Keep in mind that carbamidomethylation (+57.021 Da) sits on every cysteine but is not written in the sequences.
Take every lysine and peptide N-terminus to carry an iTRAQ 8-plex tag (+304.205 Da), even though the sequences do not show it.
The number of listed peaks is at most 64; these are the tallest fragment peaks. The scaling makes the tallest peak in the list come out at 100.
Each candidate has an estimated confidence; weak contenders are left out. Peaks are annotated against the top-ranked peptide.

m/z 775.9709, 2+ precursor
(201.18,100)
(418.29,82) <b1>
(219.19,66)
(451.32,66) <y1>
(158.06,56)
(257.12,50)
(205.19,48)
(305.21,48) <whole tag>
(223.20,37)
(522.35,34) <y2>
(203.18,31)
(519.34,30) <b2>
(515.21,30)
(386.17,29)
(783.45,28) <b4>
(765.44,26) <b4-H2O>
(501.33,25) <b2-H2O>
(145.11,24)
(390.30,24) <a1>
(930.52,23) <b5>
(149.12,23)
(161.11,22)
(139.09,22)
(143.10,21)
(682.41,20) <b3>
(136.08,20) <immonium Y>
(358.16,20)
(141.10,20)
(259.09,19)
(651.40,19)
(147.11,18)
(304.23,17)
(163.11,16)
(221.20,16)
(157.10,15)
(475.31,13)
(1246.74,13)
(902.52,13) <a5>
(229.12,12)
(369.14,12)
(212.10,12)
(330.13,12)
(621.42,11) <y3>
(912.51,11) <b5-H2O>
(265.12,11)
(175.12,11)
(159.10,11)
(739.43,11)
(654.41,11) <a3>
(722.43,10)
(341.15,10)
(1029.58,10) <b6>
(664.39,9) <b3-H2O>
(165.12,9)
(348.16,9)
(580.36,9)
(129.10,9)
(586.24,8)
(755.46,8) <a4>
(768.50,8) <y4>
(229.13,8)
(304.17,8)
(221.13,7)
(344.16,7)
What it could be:
#1 LTYTFVAK: 0.99
Formula: C60[13C]14H119N15[15N]2O18
Share of listed intensity explained: 35%
Bonds covered: 7 of 7
Organism: Phaeodactylum tricornutum

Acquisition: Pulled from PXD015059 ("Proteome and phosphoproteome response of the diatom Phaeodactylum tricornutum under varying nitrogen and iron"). Species of origin: Phaeodactylum tricornutum. Enzyme used for proteolysis: trypsin. Mass spectrometer used: LTQ Orbitrap Velos.